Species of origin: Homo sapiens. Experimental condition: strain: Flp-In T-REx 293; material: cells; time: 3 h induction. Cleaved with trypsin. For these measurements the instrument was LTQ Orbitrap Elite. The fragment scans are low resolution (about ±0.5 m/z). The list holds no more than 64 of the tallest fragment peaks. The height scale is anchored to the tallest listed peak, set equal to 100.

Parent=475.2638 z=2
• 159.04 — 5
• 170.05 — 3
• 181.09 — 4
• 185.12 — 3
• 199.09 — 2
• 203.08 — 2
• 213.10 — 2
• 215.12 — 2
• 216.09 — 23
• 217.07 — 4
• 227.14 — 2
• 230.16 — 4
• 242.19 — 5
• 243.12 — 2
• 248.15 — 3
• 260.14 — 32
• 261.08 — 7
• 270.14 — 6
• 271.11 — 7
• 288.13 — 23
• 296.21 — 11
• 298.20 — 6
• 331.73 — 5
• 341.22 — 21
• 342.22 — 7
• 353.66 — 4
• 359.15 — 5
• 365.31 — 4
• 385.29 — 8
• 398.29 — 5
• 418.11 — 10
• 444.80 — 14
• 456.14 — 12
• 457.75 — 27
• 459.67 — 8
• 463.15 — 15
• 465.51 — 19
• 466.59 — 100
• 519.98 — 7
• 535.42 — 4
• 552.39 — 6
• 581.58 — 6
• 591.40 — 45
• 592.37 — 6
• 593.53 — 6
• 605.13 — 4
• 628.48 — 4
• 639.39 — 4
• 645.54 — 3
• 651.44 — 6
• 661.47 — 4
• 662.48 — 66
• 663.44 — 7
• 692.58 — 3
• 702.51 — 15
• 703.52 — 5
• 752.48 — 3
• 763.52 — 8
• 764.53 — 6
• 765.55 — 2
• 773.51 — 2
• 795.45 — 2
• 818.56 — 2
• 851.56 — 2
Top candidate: WTAPEALR(+6)
Probability correct: 98%
Chemical formula: C37[13C]6H66N12O12; Theoretical neutral mass: 948.5124 Da; Error: +0.6 ppm; Backbone bonds with an ion: 6 of 7; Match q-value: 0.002; Observed mass: 948.513 Da
Ions assigned:
• 159.04 — 5 [unassigned]
• 170.05 — 3 [unassigned]
• 181.09 — 4 [y1]
• 185.12 — 3 [unassigned]
• 199.09 — 2 [unassigned]
• 203.08 — 2 [unassigned]
• 213.10 — 2 [unassigned]
• 215.12 — 2 [unassigned]
• 216.09 — 23 [unassigned]
• 217.07 — 4 [unassigned]
• 227.14 — 2 [unassigned]
• 230.16 — 4 [unassigned]
• 242.19 — 5 [unassigned]
• 243.12 — 2 [unassigned]
• 248.15 — 3 [unassigned]
• 260.14 — 32 [a2]
• 261.08 — 7 [unassigned]
• 270.14 — 6 [b2-H2O]
• 271.11 — 7 [unassigned]
• 288.13 — 23 [b2]
• 296.21 — 11 [y5 2+]
• 298.20 — 6 [unassigned]
• 331.73 — 5 [unassigned]
• 341.22 — 21 [b3-H2O]
• 342.22 — 7 [unassigned]
• 353.66 — 4 [unassigned]
• 359.15 — 5 [b3]
• 365.31 — 4 [y3]
• 385.29 — 8 [unassigned]
• 398.29 — 5 [unassigned]
• 418.11 — 10 [unassigned]
• 444.80 — 14 [unassigned]
• 456.14 — 12 [b4]
• 457.75 — 27 [unassigned]
• 459.67 — 8 [unassigned]
• 463.15 — 15 [unassigned]
• 465.51 — 19 [unassigned]
• 466.59 — 100 [p-H2O 2+]
• 519.98 — 7 [unassigned]
• 535.42 — 4 [unassigned]
• 552.39 — 6 [unassigned]
• 581.58 — 6 [unassigned]
• 591.40 — 45 [y5]
• 592.37 — 6 [y5 isotope]
• 593.53 — 6 [unassigned]
• 605.13 — 4 [unassigned]
• 628.48 — 4 [unassigned]
• 639.39 — 4 [unassigned]
• 645.54 — 3 [unassigned]
• 651.44 — 6 [unassigned]
• 661.47 — 4 [unassigned]
• 662.48 — 66 [y6]
• 663.44 — 7 [y6 isotope]
• 692.58 — 3 [unassigned]
• 702.51 — 15 [unassigned]
• 703.52 — 5 [unassigned]
• 752.48 — 3 [unassigned]
• 763.52 — 8 [y7]
• 764.53 — 6 [unassigned]
• 765.55 — 2 [unassigned]
• 773.51 — 2 [unassigned]
• 795.45 — 2 [unassigned]
• 818.56 — 2 [unassigned]
• 851.56 — 2 [unassigned]